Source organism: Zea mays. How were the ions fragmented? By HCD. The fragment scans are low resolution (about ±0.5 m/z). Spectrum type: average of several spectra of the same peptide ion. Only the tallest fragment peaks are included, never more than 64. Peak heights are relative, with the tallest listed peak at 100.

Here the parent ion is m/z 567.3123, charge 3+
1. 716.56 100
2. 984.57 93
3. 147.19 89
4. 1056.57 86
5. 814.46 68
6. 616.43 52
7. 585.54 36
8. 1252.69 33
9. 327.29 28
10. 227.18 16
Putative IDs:
1) GLAVRGEDGELELTIK 60%
2) something else 40%
Interpreted peaks: 147.19 is y1+, 716.56 is y6+, 984.57 is b10+